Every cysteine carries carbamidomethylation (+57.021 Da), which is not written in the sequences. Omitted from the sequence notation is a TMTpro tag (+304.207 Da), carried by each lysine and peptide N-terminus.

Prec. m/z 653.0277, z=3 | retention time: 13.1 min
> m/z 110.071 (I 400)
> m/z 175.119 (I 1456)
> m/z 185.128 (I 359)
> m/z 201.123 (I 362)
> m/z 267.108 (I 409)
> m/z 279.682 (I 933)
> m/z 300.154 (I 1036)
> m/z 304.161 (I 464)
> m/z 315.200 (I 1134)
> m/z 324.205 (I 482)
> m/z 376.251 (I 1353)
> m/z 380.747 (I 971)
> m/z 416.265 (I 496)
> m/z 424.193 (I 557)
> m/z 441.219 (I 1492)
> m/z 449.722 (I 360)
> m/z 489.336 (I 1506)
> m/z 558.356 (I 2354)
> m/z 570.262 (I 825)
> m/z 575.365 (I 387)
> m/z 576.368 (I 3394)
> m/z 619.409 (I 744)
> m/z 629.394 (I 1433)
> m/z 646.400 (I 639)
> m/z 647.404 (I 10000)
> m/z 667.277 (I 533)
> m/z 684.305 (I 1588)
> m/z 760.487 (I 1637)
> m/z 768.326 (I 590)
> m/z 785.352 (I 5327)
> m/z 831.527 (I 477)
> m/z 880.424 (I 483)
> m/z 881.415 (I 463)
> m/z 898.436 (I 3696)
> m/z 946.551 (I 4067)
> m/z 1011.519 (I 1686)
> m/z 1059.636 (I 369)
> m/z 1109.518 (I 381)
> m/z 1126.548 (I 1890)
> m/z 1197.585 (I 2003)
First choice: ALSAIADLLTNEHER
ID confidence: secure
Chemical formula: C78[13C]7H142N22[15N]2O28; Calculated mass: 1956.0601 Da; Mass error: +0.6 ppm; Share of listed intensity explained: 91%; Cleavages seen: 14 of 14; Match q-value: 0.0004; Protein: Catenin delta-1 (CTNND1, O60716); Organism: Homo sapiens; Residues whose order the peaks leave open: none
Fragment matches:
m/z 110.071: H immonium
m/z 175.119: y_1
m/z 185.128: AI internal
m/z 201.123: LS internal
m/z 267.108: EH internal
m/z 300.154: IAD internal
m/z 304.161: y_2
m/z 376.251: b_1
m/z 424.193: y_3-NH3
m/z 441.219: y_3
m/z 449.722: y_7^2+
m/z 489.336: b_2
m/z 558.356: b_3-H2O
m/z 570.262: y_4
m/z 576.368: b_3
m/z 619.409: a_4
m/z 629.394: b_4-H2O
m/z 647.404: b_4
m/z 667.277: y_5-NH3
m/z 684.305: y_5
m/z 760.487: b_5
m/z 768.326: y_6-NH3
m/z 785.352: y_6
m/z 831.527: b_6
m/z 880.424: y_7-H2O
m/z 881.415: y_7-NH3
m/z 898.436: y_7
m/z 946.551: b_7
m/z 1011.519: y_8
m/z 1059.636: b_8
m/z 1109.518: y_9-NH3
m/z 1126.548: y_9
m/z 1197.585: y_10

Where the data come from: Species: Homo sapiens. Enzyme used for proteolysis: trypsin. Note that the data were acquired on Orbitrap Astral with HCD fragmentation.